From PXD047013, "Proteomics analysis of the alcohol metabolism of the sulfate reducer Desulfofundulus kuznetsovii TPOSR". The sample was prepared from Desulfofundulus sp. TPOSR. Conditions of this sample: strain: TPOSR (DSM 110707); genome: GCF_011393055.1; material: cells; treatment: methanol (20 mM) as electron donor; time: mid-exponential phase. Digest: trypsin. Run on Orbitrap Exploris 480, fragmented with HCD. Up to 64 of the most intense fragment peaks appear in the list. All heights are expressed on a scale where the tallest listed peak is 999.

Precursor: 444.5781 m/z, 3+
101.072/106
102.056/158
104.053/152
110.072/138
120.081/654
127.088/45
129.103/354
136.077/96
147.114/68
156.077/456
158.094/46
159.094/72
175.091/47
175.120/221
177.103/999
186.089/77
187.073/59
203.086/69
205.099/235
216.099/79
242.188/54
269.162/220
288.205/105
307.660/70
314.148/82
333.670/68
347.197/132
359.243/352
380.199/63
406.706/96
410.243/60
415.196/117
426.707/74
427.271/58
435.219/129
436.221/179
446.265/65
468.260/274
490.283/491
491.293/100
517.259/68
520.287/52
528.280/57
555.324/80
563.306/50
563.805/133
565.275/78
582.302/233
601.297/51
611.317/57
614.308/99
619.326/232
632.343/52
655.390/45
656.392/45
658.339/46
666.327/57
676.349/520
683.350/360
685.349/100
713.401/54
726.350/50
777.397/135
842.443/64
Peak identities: 101.07 immonium Q, 102.06 immonium E, 104.05 immonium M, 158.09 y_1-NH3, 175.12 y_1, 242.19 b_2, 269.16 b_5-H2O 2+, 288.21 y_2, 314.15 int. GQQ, 359.24 y_3, 380.20 y_7-H2O 2+, 410.24 b_4-NH3, 415.20 int. GQQT, 427.27 b_4, 490.28 y_4, 517.26 y_9 2+, 555.32 b_5, 619.33 y_5, 658.34 y_6-H2O, 676.35 y_6, 713.40 b_7, 777.40 y_7, 842.44 b_8
Hits:
- KLGQQTGEMALR (prob. 99%)
Theoretical neutral mass: 1330.7027 Da; Precursor mass error: +7.3 ppm; Intensity explained: 36%; Backbone bonds with an ion: 10 of 11; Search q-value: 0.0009; Protein: Putative ABC transport system substrate-binding protein (SAMN02745219_02680, A0A1M6JRJ3); Position in protein: 272-283; Observed mass: 1330.712 Da; Peptide ends: one end was not made by the enzyme; Residues whose order the peaks leave open: K1-L2